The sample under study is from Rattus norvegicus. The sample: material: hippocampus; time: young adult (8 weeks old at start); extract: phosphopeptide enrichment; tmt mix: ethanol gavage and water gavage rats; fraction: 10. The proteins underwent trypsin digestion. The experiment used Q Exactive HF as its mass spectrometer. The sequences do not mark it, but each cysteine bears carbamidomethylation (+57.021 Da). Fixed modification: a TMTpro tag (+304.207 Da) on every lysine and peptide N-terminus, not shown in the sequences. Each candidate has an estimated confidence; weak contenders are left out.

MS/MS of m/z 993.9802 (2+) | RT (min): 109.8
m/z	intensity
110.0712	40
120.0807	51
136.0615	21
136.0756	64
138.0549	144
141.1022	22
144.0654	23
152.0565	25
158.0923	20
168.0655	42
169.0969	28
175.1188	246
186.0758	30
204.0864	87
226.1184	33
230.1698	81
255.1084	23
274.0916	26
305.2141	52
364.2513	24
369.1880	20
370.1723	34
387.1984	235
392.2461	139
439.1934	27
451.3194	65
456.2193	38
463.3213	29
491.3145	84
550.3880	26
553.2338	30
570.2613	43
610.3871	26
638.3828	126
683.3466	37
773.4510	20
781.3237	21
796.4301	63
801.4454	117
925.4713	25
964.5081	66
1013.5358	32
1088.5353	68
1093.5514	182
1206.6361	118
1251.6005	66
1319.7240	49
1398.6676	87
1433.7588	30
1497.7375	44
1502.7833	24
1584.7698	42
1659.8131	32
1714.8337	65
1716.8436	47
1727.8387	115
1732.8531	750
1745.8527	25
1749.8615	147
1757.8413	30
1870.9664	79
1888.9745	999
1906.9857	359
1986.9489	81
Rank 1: SVFYYEILNS(ph)PDR, 99%
PTMs: phosphorylation on S10; Formula: C82[13C]7H133N18[15N]2O29P; Monoisotopic mass: 1985.9460 Da; Mass error: -0.1 ppm; Matched intensity: 40%; Backbone bonds with an ion: 11 of 12; Species: Rattus norvegicus; Precursor neutral mass: 1985.946 Da
Ion assignments: 120.0807: imm F, 136.0756: imm Y, 158.0923: y1-17, 175.1188: y1, 305.2141: whole tag, 364.2513: a1, 369.1880: y3-18, 370.1723: y3-17, 387.1984: y3, 392.2461: b1, 439.1934: y7-17(2+), 456.2193: y4-98, 463.3213: a2, 491.3145: b2, 570.2613: y5-98, 610.3871: a3, 638.3828: b3, 683.3466: y6-98, 773.4510: a4, 781.3237: y6, 796.4301: y7-98, 801.4454: b4, 925.4713: y8-98, 964.5081: b5, 1088.5353: y9-98, 1093.5514: b6, 1206.6361: b7, 1251.6005: y10-98, 1319.7240: b8, 1398.6676: y11-98, 1433.7588: b9, 1497.7375: y12-98, 1502.7833: b10-98, 1986.9489: precursor